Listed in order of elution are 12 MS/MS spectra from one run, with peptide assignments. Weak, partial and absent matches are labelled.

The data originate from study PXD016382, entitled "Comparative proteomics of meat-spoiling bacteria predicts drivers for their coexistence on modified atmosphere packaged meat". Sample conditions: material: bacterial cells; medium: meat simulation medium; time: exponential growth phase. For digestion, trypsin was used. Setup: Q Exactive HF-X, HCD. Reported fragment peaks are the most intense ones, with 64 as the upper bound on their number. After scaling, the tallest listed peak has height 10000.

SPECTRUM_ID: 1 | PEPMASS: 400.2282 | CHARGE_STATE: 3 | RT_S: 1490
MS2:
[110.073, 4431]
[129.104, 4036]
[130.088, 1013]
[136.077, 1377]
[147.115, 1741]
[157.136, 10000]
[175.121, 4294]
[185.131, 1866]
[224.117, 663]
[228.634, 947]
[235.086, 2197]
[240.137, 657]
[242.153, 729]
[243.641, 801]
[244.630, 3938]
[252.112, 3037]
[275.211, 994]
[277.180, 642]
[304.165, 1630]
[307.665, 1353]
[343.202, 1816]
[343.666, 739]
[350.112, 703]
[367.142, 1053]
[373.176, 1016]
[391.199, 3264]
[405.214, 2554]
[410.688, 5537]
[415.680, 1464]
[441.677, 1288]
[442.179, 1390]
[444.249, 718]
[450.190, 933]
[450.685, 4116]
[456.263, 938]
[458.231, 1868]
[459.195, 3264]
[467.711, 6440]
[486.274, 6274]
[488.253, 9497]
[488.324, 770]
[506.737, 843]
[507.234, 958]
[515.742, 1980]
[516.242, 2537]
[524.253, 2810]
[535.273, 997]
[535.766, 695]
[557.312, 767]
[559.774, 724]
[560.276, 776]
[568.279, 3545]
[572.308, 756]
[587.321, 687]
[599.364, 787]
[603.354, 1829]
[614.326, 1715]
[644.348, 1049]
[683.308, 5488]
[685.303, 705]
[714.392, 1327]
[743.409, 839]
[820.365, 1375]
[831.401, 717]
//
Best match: SRVDVSVHTAK
Chance of being right: 40%
Peak labels: 110.073 is imm. H, 129.104 is y(1)-H2O, 130.088 is y(1)-NH3, 147.115 is y(1), 228.634 is y(4)²⁺, 343.202 is b(3), 456.263 is y(4), 458.231 is b(4), 557.312 is b(5), 644.348 is b(6), 743.409 is b(7)

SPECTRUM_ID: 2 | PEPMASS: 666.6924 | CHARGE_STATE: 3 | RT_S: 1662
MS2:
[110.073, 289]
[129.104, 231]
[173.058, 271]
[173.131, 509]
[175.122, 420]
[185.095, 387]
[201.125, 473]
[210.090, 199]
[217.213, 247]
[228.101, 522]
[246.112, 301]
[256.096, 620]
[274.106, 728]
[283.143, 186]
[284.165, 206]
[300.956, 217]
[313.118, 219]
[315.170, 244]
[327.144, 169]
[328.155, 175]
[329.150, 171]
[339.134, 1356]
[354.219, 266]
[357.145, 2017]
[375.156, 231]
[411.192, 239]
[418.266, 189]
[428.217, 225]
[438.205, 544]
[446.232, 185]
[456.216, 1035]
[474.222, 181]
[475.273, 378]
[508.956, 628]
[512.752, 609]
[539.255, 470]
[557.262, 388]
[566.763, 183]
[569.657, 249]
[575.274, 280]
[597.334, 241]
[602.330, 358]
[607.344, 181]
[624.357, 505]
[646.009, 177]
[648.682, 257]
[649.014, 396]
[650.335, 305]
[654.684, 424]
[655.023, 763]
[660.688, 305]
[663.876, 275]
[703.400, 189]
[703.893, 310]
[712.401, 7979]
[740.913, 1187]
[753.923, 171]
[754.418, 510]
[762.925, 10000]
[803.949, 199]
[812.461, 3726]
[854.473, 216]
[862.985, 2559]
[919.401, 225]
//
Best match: DGTTVTPNNTASRPSKPVR
Chance of being right: 90%
Peak labels: 173.058 is b(2), 173.131 is internal TV-CO, 175.122 is y(1), 185.095 is internal PS, 201.125 is internal TV, 246.112 is a(3), 256.096 is b(3)-H2O, 274.106 is b(3), 354.219 is y(3)-NH3, 357.145 is b(4)-H2O, 375.156 is b(4), 446.232 is a(5), 456.216 is b(5)-H2O, 474.222 is b(5), 557.262 is b(6)-H2O, 575.274 is b(6), 660.688 is parent-H2O³⁺, 663.876 is y(12)²⁺, 703.400 is y(13)-H2O²⁺, 703.893 is y(13)-NH3²⁺, 712.401 is y(13)²⁺, 753.923 is y(14)-H2O²⁺, 754.418 is y(14)-NH3²⁺, 762.925 is y(14)²⁺, 803.949 is y(15)-NH3²⁺, 812.461 is y(15)²⁺, 854.473 is y(16)-NH3²⁺, 862.985 is y(16)²⁺

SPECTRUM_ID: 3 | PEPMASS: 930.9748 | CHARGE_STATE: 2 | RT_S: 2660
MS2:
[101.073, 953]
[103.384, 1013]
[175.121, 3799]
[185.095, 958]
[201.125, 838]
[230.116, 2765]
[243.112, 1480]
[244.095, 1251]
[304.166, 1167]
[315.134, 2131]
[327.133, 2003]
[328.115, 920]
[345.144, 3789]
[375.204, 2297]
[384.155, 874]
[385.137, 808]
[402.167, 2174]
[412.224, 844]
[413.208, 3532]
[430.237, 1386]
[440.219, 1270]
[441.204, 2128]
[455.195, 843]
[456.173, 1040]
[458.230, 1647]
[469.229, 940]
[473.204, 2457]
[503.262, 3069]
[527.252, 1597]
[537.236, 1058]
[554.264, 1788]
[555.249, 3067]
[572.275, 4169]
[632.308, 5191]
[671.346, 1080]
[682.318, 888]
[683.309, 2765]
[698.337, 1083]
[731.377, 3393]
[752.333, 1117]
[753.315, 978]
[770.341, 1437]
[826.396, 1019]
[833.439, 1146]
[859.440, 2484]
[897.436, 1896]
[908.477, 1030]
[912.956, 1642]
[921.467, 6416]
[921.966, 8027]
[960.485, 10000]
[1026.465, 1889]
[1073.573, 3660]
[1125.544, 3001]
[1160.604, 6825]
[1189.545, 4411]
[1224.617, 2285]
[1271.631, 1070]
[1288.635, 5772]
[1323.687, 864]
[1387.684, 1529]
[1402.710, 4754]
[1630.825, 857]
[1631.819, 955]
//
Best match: QTDINQSITQVEQAER as its M+1 isotope
Chance of being right: 99%
Peak labels: 101.073 is a(1), 175.121 is y(1), 201.125 is internal SI, 230.116 is b(2), 243.112 is internal NQ, 304.166 is y(2), 327.133 is b(3)-H2O, 328.115 is b(3)-NH3, 345.144 is b(3), 375.204 is y(3), 430.237 is a(4), 440.219 is b(4)-H2O, 441.204 is b(4)-NH3, 458.230 is b(4), 503.262 is y(4), 554.264 is b(5)-H2O, 555.249 is b(5)-NH3, 572.275 is b(5), 632.308 is y(5), 682.318 is b(6)-H2O, 683.309 is b(6)-NH3, 731.377 is y(6), 770.341 is b(7)-NH3, 859.440 is y(7), 921.467 is parent-H2O²⁺, 921.966 is parent-H2O²⁺ 13C, 960.485 is y(8), 1073.573 is y(9), 1160.604 is y(10), 1271.631 is y(11)-NH3, 1402.710 is y(12), 1630.825 is y(14), 1631.819 is y(14) 13C

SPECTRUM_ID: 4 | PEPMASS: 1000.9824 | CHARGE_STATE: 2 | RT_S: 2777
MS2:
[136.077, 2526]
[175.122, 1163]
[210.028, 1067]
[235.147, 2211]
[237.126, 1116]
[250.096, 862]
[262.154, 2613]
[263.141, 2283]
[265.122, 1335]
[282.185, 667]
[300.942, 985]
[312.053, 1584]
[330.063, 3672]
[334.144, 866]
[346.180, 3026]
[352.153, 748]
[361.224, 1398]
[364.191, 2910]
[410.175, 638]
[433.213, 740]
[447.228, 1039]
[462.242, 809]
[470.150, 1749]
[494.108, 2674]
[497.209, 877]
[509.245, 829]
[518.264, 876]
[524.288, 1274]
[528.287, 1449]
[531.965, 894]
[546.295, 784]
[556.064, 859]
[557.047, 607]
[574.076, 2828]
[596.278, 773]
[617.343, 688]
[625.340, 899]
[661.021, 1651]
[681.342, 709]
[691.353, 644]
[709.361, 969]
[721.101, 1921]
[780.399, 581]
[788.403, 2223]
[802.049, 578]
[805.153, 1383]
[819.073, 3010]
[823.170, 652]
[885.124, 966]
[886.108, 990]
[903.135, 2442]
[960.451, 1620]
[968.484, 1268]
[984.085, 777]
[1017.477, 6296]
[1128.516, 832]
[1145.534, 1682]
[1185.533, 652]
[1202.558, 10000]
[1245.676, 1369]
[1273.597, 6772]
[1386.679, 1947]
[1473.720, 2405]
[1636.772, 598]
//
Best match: VYTYSLAGQGGDYTYVSR as its M+1 isotope
Chance of being right: 99%
Peak labels: 136.077 is imm. Y, 175.122 is y(1), 235.147 is a(2), 237.126 is internal YT-CO, 262.154 is y(2), 263.141 is b(2), 265.122 is internal YT, 334.144 is internal TYS-H2O, 346.180 is b(3)-H2O, 352.153 is internal TYS, 361.224 is y(3), 364.191 is b(3), 509.245 is y(9)²⁺, 524.288 is y(4), 596.278 is b(5)-H2O, 625.340 is y(5), 709.361 is b(6)-H2O, 780.399 is b(7)-H2O, 788.403 is y(6), 960.451 is y(8), 1017.477 is y(9), 1128.516 is y(10)-NH3, 1145.534 is y(10), 1185.533 is y(11)-NH3, 1202.558 is y(11), 1273.597 is y(12), 1386.679 is y(13), 1473.720 is y(14), 1636.772 is y(15)

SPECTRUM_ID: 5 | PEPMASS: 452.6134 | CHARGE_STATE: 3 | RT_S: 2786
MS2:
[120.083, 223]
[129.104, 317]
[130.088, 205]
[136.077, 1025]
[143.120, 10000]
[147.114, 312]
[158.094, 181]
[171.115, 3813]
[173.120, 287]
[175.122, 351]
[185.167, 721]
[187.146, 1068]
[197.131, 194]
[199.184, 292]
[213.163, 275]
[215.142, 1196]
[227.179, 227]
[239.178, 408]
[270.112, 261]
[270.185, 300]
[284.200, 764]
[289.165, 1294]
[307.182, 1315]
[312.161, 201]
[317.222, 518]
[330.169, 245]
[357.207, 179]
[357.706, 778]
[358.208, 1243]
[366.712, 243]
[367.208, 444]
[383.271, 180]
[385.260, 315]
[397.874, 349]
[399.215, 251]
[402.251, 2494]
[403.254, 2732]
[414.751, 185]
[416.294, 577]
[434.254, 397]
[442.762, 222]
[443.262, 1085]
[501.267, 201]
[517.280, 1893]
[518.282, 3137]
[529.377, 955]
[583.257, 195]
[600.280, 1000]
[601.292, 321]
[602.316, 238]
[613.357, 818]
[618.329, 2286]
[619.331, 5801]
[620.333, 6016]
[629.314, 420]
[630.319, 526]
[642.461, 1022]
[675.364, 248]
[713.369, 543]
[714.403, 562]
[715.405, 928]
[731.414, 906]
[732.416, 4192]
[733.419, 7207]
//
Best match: NKGGQDLILVGIK as its M+1 isotope
Chance of being right: 90%
Peak labels: 129.104 is y(1)-H2O, 130.088 is y(1)-NH3, 147.114 is y(1), 317.222 is y(3), 416.294 is y(4), 529.377 is y(5), 583.257 is b(6)-NH3, 600.280 is b(6), 642.461 is y(6), 713.369 is b(7)

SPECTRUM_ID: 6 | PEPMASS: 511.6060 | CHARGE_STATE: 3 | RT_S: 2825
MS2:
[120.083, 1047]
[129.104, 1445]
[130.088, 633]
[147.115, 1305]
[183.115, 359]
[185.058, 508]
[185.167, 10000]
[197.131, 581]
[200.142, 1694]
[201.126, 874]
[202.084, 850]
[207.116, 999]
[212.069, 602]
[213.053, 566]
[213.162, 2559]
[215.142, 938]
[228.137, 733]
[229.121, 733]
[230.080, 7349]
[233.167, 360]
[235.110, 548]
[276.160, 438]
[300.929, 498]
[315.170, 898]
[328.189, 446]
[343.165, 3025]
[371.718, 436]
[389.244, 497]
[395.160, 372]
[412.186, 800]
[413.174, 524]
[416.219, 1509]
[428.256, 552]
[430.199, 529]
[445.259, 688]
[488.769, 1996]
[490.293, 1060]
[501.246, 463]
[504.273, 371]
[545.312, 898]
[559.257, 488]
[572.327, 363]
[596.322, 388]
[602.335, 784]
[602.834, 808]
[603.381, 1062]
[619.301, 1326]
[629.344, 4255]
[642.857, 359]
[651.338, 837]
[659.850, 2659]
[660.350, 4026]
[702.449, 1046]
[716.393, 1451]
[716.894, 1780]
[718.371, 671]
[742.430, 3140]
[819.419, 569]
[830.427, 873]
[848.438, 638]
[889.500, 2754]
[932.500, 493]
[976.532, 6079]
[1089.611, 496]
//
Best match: NDELKLTVDDLEK as its M+1 isotope
Chance of being right: 98%
Peak labels: 129.104 is y(1)-H2O, 130.088 is y(1)-NH3, 147.115 is y(1), 202.084 is a(2), 212.069 is b(2)-H2O, 213.053 is b(2)-NH3, 230.080 is b(2), 276.160 is y(2), 389.244 is y(3), 504.273 is y(4), 619.301 is y(5), 642.857 is y(11)-H2O²⁺, 718.371 is y(6), 819.419 is y(7), 932.500 is y(8)

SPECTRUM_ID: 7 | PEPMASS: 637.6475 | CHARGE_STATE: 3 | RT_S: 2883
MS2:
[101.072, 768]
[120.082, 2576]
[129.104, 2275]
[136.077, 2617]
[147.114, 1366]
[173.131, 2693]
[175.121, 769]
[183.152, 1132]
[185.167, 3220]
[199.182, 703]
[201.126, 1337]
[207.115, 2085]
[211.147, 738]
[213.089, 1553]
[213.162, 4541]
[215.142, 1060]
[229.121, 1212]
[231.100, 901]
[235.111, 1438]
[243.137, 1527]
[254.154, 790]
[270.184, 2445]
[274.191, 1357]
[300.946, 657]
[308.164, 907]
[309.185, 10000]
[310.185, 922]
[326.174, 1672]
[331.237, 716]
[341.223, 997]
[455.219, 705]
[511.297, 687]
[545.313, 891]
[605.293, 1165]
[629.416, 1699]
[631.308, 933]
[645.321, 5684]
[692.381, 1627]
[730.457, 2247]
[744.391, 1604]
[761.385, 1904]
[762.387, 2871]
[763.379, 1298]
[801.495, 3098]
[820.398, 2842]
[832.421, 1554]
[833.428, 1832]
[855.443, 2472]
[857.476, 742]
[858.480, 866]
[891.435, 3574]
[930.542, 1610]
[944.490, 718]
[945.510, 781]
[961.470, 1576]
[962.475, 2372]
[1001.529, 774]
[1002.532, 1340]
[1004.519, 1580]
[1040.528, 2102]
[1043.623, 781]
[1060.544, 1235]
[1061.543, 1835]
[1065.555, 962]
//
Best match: none found

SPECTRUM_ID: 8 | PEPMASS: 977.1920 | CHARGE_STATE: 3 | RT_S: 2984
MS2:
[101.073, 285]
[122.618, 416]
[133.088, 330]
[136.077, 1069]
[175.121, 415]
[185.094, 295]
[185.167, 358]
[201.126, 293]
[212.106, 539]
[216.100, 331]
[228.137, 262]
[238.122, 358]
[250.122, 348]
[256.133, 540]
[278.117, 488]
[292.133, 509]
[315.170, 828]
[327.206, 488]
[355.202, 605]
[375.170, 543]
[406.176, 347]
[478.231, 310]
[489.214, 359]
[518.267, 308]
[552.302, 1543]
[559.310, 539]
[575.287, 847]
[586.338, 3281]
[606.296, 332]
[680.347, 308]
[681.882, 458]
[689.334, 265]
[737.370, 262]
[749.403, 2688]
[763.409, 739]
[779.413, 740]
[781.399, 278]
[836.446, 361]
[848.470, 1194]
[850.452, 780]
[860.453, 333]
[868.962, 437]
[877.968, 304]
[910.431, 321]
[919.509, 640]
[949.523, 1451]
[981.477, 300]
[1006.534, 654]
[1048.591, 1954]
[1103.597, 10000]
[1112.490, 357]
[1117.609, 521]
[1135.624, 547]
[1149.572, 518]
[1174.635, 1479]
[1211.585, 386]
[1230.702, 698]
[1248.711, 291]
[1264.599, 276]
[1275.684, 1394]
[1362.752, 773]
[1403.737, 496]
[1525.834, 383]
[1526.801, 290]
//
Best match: LVNDTHVAVVSINYQTAPSAVYPSQVR as its M+1 isotope
Chance of being right: 99%
Peak labels: 101.073 is imm. Q, 136.077 is imm. Y, 175.121 is y(1), 185.094 is internal PS, 185.167 is a(2), 201.126 is internal SI, 216.100 is internal SQ, 228.137 is internal IN, 238.122 is internal APS-H2O, 250.122 is internal NY-CO, 256.133 is internal APS, 278.117 is internal NY, 292.133 is internal YQ, 315.170 is internal SIN, 327.206 is b(3), 355.202 is internal PSAV, 406.176 is internal NYQ, 518.267 is internal PSAVY, 552.302 is y(10)²⁺, 559.310 is b(11)-H2O²⁺, 586.338 is y(5), 680.347 is b(6), 681.882 is b(13)²⁺, 749.403 is y(6), 763.409 is b(14)²⁺, 779.413 is b(7), 848.470 is y(7), 850.452 is b(8), 868.962 is b(16)-H2O²⁺, 877.968 is b(16)²⁺, 919.509 is y(8), 949.523 is b(9), 1048.591 is b(10), 1103.597 is y(10), 1117.609 is b(11)-H2O, 1135.624 is b(11), 1174.635 is y(11), 1230.702 is b(12)-H2O, 1248.711 is b(12), 1275.684 is y(12), 1362.752 is b(13), 1403.737 is y(13)

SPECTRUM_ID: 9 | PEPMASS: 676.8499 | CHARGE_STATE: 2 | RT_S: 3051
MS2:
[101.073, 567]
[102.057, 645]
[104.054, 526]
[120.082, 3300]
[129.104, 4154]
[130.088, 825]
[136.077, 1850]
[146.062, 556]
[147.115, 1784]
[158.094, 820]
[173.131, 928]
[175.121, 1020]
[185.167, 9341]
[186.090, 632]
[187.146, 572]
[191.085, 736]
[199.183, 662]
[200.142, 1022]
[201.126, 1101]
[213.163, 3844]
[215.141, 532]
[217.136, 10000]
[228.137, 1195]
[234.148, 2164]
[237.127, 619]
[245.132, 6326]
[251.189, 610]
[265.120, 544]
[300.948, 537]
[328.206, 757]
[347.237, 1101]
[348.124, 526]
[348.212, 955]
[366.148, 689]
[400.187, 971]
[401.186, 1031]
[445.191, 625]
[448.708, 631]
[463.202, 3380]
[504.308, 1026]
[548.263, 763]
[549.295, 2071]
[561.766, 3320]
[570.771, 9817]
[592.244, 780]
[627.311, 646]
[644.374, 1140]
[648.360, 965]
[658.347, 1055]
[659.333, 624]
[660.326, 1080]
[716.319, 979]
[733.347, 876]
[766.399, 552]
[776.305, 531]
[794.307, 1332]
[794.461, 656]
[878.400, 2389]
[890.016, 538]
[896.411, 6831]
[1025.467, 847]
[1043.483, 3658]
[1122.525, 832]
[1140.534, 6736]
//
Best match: VLPFW(diox)ESDISK
Chance of being right: 90%
Peak labels: 102.057 is imm. E, 120.082 is imm. F, 129.104 is y(1)-H2O, 130.088 is y(1)-NH3, 147.115 is y(1), 173.131 is internal IS-CO, 185.167 is a(2), 201.126 is internal IS, 213.163 is b(2), 217.136 is internal PF-CO, 234.148 is y(2), 245.132 is internal PF, 347.237 is y(3), 348.124 is internal W(diox)E, 366.148 is internal FW(diox), 448.708 is y(7)²⁺, 463.202 is internal PFW(diox), 549.295 is y(5), 561.766 is y(9)-H2O²⁺, 570.771 is y(9)²⁺, 592.244 is internal PFW(diox)E, 627.311 is y(10)²⁺, 660.326 is y(6)-H2O, 794.307 is internal PFW(diox)ESD, 878.400 is y(7)-H2O, 896.411 is y(7), 1025.467 is y(8)-H2O, 1043.483 is y(8), 1122.525 is y(9)-H2O, 1140.534 is y(9)

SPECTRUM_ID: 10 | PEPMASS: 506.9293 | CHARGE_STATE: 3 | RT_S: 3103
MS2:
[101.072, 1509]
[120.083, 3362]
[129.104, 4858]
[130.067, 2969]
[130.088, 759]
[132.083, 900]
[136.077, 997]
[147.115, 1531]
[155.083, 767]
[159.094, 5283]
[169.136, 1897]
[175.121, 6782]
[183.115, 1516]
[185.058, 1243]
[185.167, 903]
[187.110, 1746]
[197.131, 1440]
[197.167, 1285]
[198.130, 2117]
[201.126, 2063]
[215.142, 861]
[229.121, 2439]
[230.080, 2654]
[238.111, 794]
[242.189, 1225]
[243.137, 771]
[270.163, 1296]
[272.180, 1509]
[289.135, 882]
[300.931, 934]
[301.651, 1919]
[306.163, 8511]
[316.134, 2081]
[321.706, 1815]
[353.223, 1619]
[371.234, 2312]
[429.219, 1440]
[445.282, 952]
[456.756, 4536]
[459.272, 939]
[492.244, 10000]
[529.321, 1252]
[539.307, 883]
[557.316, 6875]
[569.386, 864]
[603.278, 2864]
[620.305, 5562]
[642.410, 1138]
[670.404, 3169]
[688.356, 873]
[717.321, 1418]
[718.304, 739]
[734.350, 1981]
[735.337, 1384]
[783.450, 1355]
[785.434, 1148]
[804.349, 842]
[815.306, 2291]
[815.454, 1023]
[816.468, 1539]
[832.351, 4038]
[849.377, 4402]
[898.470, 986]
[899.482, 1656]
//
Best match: KLEWIN(deam)NQWMR
Chance of being right: 60%
Could also be: KLEWINN(deam)QWMR, probability 30%
The peaks do not settle the modification site.
Peak labels (top candidate): 101.072 is imm. Q, 159.094 is imm. W, 175.121 is y(1), 201.126 is internal IN(deam)-CO, 215.142 is internal LE-CO, 229.121 is internal IN(deam), 230.080 is internal N(deam)N, 238.111 is y(3)-NH3²⁺, 242.189 is b(2), 243.137 is internal LE, 289.135 is y(2)-NH3, 306.163 is y(2), 316.134 is internal EW, 353.223 is b(3)-H2O, 371.234 is b(3), 429.219 is internal LEW, 492.244 is y(3), 529.321 is a(4), 539.307 is b(4)-H2O, 557.316 is b(4), 603.278 is y(4)-NH3, 620.305 is y(4), 670.404 is b(5), 717.321 is y(5)-NH3, 734.350 is y(5), 785.434 is b(6), 832.351 is y(6)-NH3, 849.377 is y(6), 899.482 is b(7)

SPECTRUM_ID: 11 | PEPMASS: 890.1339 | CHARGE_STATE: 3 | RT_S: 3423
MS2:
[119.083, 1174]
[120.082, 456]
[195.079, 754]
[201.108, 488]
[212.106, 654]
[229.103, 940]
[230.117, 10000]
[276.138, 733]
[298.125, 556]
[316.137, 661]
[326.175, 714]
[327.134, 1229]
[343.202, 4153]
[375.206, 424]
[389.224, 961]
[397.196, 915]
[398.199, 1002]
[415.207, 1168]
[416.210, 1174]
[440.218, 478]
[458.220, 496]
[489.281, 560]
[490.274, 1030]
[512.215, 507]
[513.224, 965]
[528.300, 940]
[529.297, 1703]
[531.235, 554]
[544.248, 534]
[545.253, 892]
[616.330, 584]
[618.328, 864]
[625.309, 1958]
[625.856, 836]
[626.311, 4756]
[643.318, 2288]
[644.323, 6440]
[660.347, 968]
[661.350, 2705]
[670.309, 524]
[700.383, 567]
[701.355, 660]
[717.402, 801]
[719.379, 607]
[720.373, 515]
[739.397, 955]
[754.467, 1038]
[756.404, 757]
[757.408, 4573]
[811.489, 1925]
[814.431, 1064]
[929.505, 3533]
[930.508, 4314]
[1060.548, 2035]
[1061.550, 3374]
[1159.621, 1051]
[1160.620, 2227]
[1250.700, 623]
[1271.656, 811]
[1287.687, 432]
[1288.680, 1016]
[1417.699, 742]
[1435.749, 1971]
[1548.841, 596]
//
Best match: SGINM(ox)GTVHIYDIPNDLGPALINAR as its M+1 isotope
Chance of being right: 40%
Peak labels: 625.856 is y(12)²⁺, 754.467 is y(7), 811.489 is y(8), 1250.700 is y(12), 1417.699 is b(13)

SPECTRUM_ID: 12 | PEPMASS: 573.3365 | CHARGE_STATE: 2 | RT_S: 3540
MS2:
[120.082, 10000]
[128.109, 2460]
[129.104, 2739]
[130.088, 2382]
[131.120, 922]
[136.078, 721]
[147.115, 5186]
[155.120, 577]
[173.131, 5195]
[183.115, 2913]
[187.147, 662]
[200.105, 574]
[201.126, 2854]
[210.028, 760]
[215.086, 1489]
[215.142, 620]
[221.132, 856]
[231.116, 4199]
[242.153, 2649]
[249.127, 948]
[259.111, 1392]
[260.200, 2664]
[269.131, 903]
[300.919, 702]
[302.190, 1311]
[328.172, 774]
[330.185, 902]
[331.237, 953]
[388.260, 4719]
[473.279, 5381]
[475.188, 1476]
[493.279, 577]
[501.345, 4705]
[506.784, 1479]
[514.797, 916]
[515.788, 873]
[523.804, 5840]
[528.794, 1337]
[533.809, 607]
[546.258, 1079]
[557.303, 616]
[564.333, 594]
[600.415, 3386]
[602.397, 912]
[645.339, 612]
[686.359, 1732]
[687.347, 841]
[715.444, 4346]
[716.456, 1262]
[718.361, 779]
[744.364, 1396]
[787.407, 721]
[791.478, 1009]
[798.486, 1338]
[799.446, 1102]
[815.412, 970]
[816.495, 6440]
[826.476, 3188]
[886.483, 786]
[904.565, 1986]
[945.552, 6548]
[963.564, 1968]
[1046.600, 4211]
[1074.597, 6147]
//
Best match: VTFT(-h2o)DVLGAIK
Chance of being right: 75%
Could also be: VT(-h2o)FTDVLGAIK, probability 5%
The peaks do not settle the modification site.
Peak labels (top candidate): 120.082 is imm. F, 129.104 is y(1)-H2O, 130.088 is y(1)-NH3, 147.115 is y(1), 173.131 is a(2), 183.115 is b(2)-H2O, 201.126 is b(2), 221.132 is internal TF-CO, 231.116 is internal FT(-h2o), 242.153 is internal LGA, 249.127 is internal TF, 260.200 is y(2), 330.185 is b(3)-H2O, 331.237 is y(3), 388.260 is y(4), 473.279 is y(9)²⁺, 501.345 is y(5), 514.797 is y(10)-H2O²⁺, 523.804 is y(10)²⁺, 546.258 is b(5), 564.333 is parent-H2O²⁺, 600.415 is y(6), 645.339 is b(6), 715.444 is y(7), 798.486 is y(8), 886.483 is b(9), 945.552 is y(9), 1046.600 is y(10)